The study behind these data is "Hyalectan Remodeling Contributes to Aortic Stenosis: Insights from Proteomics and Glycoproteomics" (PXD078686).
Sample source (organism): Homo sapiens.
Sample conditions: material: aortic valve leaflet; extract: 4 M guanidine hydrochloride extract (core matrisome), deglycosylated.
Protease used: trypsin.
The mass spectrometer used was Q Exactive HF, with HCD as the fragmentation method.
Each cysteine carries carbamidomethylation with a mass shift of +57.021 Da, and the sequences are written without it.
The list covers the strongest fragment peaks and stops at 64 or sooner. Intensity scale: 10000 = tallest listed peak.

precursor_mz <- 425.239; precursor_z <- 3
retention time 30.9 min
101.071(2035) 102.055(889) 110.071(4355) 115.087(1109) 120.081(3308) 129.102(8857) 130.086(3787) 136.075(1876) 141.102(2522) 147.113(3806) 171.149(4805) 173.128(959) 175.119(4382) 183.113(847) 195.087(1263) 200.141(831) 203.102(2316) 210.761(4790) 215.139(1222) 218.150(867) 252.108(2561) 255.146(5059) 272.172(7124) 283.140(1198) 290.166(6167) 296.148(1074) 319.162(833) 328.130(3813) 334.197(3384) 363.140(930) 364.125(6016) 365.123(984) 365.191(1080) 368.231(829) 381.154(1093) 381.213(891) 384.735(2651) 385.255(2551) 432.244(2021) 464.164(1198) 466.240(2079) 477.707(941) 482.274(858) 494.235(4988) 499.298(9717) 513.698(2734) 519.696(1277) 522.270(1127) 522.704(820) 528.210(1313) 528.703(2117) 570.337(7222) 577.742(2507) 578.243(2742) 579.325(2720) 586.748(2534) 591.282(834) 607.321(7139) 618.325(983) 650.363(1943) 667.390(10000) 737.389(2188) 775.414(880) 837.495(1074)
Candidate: LEGHGLPANLPR
Reliability: very strong
Competing matches: n/a
PTMs: none
Elemental formula: C56H92N18O16
Share of listed intensity explained: 48%
Cleavages seen: 8 of 11
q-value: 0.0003
From protein: EH domain-containing protein 2 (EHD2, Q9NZN4)
Location: 517-528
Protein's organism: Homo sapiens
Order not fixed by the main ion series: L1-H4
Annotation:
102.055 → imm. E
110.071 → imm. H
175.119 → y1
195.087 → internal-GH
215.139 → a2
252.108 → internal-GHG
255.146 → y2-NH3
272.172 → y2
283.140 → internal-PAN
334.197 → y6++
365.191 → internal-GHGL
368.231 → y3-NH3
381.154 → internal-EGHG
385.255 → y3
466.240 → a5
482.274 → y4-NH3
494.235 → b5
499.298 → y4
570.337 → y5
579.325 → a6
607.321 → b6
650.363 → y6-NH3
667.390 → y6
775.414 → b8
837.495 → y8